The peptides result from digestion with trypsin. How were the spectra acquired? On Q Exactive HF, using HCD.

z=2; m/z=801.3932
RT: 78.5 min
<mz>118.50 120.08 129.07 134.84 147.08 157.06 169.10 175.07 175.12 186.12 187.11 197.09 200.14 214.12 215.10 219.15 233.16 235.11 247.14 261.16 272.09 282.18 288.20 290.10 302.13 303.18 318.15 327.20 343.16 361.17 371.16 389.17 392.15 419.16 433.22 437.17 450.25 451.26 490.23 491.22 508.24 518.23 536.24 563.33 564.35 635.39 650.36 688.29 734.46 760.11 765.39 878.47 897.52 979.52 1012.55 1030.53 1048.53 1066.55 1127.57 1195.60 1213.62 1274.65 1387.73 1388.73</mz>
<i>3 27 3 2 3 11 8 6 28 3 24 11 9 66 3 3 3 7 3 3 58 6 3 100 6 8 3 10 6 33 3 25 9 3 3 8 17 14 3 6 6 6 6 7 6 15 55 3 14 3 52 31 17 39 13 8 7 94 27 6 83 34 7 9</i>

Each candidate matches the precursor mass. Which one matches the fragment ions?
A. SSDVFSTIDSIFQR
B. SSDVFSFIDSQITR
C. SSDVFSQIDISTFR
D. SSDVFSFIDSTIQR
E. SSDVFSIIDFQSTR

SSDVFSTIDSIFQR, option A.

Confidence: 0.99
Ions assigned:
120.08	immonium F
147.08	a2
157.06	b2-H2O
175.07	b2
175.12	y1
187.11	DV-CO internal
215.10	DV internal
219.15	VF-CO internal
233.16	IF-CO internal
235.11	FS internal
247.14	VF internal
261.16	IF internal
272.09	b3-H2O
290.10	b3
302.13	SDV internal
303.18	y2
361.17	a4
371.16	b4-H2O
389.17	b4
433.22	y3-NH3
450.25	y3
518.23	b5-H2O
536.24	b5
563.33	y4
650.36	y5
765.39	y6
878.47	y7
979.52	y8
1048.53	y9-H2O
1066.55	y9
1195.60	y10-H2O
1213.62	y10
Probably mixed in: VNIFDDYVAIYIR (2+, m/z 800.92): b2 214.12, y2 288.20, b3 327.20, y4 564.35, y5 635.39, y6 734.46, y7 897.52, y8 1012.55, y9 1127.57, y10 1274.65, y11 1387.73